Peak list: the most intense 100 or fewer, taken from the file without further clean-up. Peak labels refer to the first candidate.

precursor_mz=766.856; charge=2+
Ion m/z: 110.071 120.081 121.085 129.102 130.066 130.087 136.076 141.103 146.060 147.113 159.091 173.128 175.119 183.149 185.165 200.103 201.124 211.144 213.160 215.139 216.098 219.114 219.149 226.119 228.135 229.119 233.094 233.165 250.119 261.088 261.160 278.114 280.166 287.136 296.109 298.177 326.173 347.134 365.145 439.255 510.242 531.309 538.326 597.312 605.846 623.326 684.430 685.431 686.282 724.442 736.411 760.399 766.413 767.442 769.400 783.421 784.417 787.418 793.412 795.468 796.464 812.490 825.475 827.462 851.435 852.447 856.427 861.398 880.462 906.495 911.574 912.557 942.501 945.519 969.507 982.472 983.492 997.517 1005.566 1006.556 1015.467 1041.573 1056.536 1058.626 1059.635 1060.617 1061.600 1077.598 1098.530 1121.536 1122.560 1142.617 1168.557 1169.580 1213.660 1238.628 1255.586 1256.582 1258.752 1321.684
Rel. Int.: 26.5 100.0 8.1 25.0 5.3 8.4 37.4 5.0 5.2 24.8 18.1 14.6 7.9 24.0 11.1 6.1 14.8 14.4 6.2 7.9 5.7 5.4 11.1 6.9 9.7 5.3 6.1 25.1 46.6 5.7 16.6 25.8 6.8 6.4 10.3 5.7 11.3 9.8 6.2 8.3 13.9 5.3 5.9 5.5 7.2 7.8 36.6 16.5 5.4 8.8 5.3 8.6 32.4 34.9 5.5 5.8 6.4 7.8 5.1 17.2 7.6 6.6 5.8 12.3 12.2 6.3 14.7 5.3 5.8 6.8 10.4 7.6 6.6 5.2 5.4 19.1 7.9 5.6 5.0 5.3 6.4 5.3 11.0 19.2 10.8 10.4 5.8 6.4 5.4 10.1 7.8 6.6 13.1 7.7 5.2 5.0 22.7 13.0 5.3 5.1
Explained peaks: 147.11 = y(1) +K; 296.11 = y(2) +C[Methylthio]; 510.24 = y(4) +TI; 623.33 = y(5) +I; 736.41 = y(6) +I; 851.44 = y(7) +D; 982.47 = y(8) +M; 1168.56 = y(9) +W; 1255.59 = y(10) +S; 278.11 = b(2) +NY; 365.15 = b(3) +S; 129.10 = y(1)-H2O; 130.09 = y(1)-NH3; 261.09 = b(2)-NH3; 347.13 = b(3)-H2O; 250.12 = a(2); 136.08 = imm Y; 159.09 = imm W; 1256.58 = y(10) iso1
Likeliest peptide: NYSWMDIITIC[Methylthio]K (99%)
Theoretical neutral mass: 1531.6873 Da | Intensity explained: 27% | Bond coverage: 9 of 11 | Precursor neutral mass: 1531.697 Da

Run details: The sample material stems from Rattus norvegicus. Liver powder solubilised in 1% SDS, reduced with TCEP, alkylated with MMTS, SP4 cleanup, Lys-C/trypsin digestion, C18 desalting; 50 cm C18 nanoLC, 120 min gradient, Orbitrap Exploris 480 DDA with FAIMS (-40/-60 V). Sample details: strain: BXH6 recombinant inbred; material: liver; genotype: wild type. Digestion was done with trypsin. Instrument = Orbitrap Exploris 480; fragmentation = HCD.